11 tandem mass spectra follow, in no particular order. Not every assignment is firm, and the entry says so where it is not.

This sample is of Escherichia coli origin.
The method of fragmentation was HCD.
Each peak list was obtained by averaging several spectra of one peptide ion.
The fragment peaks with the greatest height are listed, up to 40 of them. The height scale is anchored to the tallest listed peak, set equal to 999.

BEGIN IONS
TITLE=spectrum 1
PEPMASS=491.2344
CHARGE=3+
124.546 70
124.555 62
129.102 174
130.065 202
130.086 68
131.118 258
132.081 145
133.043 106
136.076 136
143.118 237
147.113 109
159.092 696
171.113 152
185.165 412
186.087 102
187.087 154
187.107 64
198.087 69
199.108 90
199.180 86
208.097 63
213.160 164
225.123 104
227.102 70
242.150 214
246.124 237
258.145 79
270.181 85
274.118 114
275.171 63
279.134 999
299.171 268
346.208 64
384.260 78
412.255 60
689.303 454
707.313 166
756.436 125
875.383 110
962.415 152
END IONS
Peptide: IVGGYTC[+57.0215]GANTVPY (uncertain)
Peak assignments: 279.134 = y2; 213.160 = b2; 270.181 = b3; 185.165 = a2; 133.043 = imm C(cam); 136.076 = imm Y

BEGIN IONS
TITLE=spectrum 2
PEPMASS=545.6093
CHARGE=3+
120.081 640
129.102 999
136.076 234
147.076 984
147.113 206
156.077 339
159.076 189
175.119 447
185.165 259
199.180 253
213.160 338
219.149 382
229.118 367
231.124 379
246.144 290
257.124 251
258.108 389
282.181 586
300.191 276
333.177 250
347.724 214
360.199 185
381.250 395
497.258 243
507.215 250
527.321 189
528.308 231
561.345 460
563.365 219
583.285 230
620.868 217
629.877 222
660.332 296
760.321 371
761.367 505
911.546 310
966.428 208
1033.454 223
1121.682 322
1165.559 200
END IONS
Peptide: IN[+0.9840]AAVAKDDTQIHTH (probable)
Peak assignments: 156.077 = y1; 257.124 = y2; 966.428 = y8; 1165.559 = y10; 583.285 = y10^2; 761.367 = y14^2; 229.118 = b2

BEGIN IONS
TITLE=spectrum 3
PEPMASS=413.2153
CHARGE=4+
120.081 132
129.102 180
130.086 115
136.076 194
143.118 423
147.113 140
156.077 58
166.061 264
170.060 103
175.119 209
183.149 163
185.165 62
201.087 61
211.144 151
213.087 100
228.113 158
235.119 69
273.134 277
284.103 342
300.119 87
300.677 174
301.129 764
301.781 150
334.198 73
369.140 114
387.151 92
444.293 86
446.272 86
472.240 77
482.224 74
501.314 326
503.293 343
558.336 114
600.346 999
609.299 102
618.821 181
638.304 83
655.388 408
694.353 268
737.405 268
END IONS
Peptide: IYHPDSSIHPGGLTR (probable)
Peak assignments: 175.119 = y1; 446.272 = y4; 503.293 = y5; 600.346 = y6; 300.677 = y6^2; 737.405 = y7; 618.821 = y12^2; 300.119 = internal PDS; 387.151 = internal PDSS; 136.076 = imm Y

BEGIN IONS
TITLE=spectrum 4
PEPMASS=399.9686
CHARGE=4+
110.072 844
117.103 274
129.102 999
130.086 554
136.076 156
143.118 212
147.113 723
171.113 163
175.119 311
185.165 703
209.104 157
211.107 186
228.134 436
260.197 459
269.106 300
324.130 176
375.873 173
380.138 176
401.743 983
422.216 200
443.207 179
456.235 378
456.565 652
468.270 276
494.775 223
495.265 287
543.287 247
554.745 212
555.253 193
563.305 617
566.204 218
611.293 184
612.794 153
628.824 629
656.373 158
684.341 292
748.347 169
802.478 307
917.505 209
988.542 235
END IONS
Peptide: IVQMHAN[+0.9840]KREEIK (secure)
Peak assignments: 147.113 = y1; 260.197 = y2; 802.478 = y6; 401.743 = y6^2; 917.505 = y7; 988.542 = y8; 494.775 = y8^2; 563.305 = y9^2; 375.873 = y9^3; 628.824 = y10^2; 495.265 = y12^3; 129.102 = y1-H2O; 130.086 = y1-NH3; 656.373 = y5-H2O; 684.341 = y11-NH3^2; 185.165 = a2; 209.104 = internal HA; 228.134 = internal VQ; 269.106 = internal MH; 324.130 = internal HAN[+0.9840]; 543.287 = internal KREE; 110.072 = imm H

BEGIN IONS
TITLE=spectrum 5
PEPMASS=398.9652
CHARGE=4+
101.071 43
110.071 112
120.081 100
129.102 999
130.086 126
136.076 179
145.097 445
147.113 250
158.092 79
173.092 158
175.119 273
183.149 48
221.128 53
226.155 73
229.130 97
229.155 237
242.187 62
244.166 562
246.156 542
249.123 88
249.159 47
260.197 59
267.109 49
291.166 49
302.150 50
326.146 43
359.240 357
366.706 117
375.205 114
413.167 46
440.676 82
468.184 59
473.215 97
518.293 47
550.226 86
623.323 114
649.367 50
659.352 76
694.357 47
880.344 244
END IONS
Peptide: IKPADEHSAGDIIAR (probable)
Peak assignments: 175.119 = y1; 246.156 = y2; 359.240 = y3; 242.187 = b2; 158.092 = y1-NH3; 229.130 = y2-NH3; 413.167 = internal PADE; 550.226 = internal PADEH; 110.071 = imm H

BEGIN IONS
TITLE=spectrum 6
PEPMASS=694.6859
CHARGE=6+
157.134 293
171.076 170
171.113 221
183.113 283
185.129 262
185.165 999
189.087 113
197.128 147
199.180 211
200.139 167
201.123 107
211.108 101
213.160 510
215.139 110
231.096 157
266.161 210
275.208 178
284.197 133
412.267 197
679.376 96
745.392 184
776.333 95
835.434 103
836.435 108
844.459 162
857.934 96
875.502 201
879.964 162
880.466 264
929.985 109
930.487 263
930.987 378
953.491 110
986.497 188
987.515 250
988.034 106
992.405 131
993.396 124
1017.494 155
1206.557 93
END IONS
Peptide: IVSEFGRDAN[+0.9840]DTGSTEVQVALLTAQIN[+0.9840]HLQGHFAEHKK (uncertain)
Peak assignments: 275.208 = y2; 412.267 = y3; 953.491 = y8; 844.459 = y14^2; 879.964 = y15^2; 930.487 = y16^2; 213.160 = b2; 776.333 = b15^2; 835.434 = y14-H2O^2; 185.165 = a2; 284.197 = internal VAL; 880.466 = y15^2 M+1; 930.987 = y16^2 M+1

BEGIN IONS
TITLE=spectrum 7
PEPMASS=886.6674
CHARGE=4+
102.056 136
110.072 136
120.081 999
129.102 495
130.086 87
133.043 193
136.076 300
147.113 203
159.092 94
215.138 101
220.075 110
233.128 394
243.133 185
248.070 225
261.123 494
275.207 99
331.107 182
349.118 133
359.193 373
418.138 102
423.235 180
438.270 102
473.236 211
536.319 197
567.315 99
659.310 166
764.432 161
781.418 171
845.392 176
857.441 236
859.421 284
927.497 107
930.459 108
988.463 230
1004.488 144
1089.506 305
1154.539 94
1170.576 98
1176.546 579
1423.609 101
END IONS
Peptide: IATHILDYQDEGKVEFFEGN[+0.9840]FTEYEEYKK (secure)
Peak assignments: 147.113 = y1; 275.207 = y2; 438.270 = y3; 567.315 = y4; 859.421 = y6; 988.463 = y7; 1089.506 = y8; 423.235 = b4; 536.319 = b5; 764.432 = b7; 927.497 = b8; 1170.576 = b10; 930.459 = b16^2; 1154.539 = b20^2; 129.102 = y1-H2O; 130.086 = y1-NH3; 102.056 = imm E; 110.072 = imm H; 120.081 = imm F; 136.076 = imm Y

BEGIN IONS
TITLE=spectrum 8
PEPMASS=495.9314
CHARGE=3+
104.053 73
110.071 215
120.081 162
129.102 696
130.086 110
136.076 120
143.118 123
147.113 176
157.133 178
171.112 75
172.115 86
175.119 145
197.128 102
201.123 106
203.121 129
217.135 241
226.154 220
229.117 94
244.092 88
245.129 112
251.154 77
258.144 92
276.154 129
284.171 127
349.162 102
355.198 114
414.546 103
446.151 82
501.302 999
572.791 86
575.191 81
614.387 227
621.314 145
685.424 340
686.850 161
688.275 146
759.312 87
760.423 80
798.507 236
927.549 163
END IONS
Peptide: IN[+0.9840]SNEELALPKEK (probable)
Peak assignments: 147.113 = y1; 276.154 = y2; 501.302 = y4; 251.154 = y4^2; 614.387 = y5; 685.424 = y6; 798.507 = y7; 927.549 = y8; 686.850 = y12^2; 229.117 = b2; 688.275 = b6; 129.102 = y1-H2O; 130.086 = y1-NH3; 258.144 = y2-H2O; 201.123 = a2; 226.154 = internal PK; 244.092 = internal NE; 355.198 = internal PKE; 446.151 = internal N[+0.9840]SNE

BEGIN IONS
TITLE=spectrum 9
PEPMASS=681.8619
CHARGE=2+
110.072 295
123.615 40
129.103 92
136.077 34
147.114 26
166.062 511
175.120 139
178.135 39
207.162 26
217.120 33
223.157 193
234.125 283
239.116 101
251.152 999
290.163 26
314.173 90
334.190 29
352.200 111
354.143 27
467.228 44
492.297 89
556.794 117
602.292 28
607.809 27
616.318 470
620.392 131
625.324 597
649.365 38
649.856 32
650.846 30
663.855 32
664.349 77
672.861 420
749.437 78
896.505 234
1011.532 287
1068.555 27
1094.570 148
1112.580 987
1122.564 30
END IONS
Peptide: IHTDFEKGFIR (secure)
Peak assignments: 175.120 = y1; 492.297 = y4; 620.392 = y5; 749.437 = y6; 896.505 = y7; 1011.532 = y8; 1112.580 = y9; 556.794 = y9^2; 625.324 = y10^2; 251.152 = b2; 352.200 = b3; 467.228 = b4; 1094.570 = y9-H2O; 616.318 = y10-H2O^2; 334.190 = b3-H2O; 223.157 = a2; 672.861 = prec-H2O^2; 239.116 = internal HT; 354.143 = internal HTD; 110.072 = imm H

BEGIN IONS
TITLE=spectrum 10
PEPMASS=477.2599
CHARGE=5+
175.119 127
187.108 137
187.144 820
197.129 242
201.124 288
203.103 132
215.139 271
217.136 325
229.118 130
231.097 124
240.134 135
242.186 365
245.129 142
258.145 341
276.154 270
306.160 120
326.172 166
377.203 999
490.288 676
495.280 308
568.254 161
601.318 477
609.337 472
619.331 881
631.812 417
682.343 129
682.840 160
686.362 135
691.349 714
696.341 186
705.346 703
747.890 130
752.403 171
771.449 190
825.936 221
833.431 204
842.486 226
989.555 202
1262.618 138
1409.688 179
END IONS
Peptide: IKPFKNQAFKN[+0.9840]GEFIEITEK (favoured) / IKPFKN[+0.9840]QAFKNGEFIEITEK (outside chance)
Peak assignments (top candidate): 276.154 = y2; 377.203 = y3; 490.288 = y4; 619.331 = y5; 242.186 = b2; 752.403 = b13^2; 825.936 = b14^2; 258.145 = y2-H2O; 601.318 = y5-H2O; 686.362 = internal PFKNQA

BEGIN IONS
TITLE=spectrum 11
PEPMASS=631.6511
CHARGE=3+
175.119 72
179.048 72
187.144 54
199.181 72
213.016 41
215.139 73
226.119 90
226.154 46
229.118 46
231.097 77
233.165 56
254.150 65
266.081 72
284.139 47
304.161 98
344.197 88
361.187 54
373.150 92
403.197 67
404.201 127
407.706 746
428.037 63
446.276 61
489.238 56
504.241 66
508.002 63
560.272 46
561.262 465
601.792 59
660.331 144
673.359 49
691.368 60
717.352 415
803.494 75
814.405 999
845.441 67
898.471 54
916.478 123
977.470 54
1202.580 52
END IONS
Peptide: ITFIDTPGAYPGVGAEER (secure)
Peak assignments: 175.119 = y1; 304.161 = y2; 504.241 = y4; 561.262 = y5; 660.331 = y6; 717.352 = y7; 814.405 = y8; 407.706 = y8^2; 977.470 = y9; 489.238 = y9^2; 1202.580 = y12; 601.792 = y12^2; 560.272 = y16^3; 215.139 = b2; 691.368 = b6; 845.441 = b8; 916.478 = b9; 344.197 = b3-H2O; 673.359 = b6-H2O; 898.471 = b9-H2O; 187.144 = a2; 226.119 = internal PGA; 229.118 = internal ID; 254.150 = internal PGV